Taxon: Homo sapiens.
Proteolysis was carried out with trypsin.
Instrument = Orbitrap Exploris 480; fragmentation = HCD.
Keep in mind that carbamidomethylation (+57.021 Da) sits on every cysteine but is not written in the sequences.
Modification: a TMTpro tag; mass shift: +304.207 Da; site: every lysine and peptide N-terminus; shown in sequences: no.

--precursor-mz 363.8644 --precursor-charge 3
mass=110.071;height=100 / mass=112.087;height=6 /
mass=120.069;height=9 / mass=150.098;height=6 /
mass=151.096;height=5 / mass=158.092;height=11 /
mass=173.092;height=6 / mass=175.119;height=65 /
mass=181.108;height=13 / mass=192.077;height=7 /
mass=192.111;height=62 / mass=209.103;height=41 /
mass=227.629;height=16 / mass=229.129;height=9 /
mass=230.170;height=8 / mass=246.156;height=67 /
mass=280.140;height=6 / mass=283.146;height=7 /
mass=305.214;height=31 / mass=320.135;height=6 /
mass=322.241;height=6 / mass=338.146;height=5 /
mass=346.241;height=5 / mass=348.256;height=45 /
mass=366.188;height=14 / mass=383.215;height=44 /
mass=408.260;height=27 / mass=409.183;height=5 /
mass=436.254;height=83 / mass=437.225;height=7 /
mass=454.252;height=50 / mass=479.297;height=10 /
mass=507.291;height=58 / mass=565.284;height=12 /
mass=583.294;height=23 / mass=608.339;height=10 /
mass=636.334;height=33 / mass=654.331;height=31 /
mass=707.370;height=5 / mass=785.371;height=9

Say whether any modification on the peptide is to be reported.
Modifications to report: none.

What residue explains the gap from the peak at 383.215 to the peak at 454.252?
The peaks are 71.037 apart, matching alanine (A) with residue mass 71.037.

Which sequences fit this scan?
MAEAHAR
P(correct): 99%

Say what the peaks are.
[(110.071, "imm(H)"), (112.087, "imm(R-NH3)"), (158.092, "y1-NH3"), (175.119, "y1"), (181.108, "int(AH-CO)"), (192.111, "y3++"), (209.103, "int(AH)"), (227.629, "y4++"), (229.129, "y2-NH3"), (246.156, "y2"), (280.140, "int(AHA)"), (283.146, "y5-H2O++"), (305.214, "tag ion"), (320.135, "int(EAH-H2O)"), (338.146, "int(EAH)"), (366.188, "y3-NH3"), (383.215, "y3"), (408.260, "a1"), (409.183, "int(AEAH)"), (436.254, "b1"), (437.225, "y4-NH3"), (454.252, "y4"), (479.297, "a2"), (507.291, "b2"), (565.284, "y5-H2O"), (583.294, "y5"), (608.339, "a3"), (636.334, "b3"), (654.331, "y6"), (707.370, "b4")]

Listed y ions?
y1, y2, y3, y4, y5 and y6.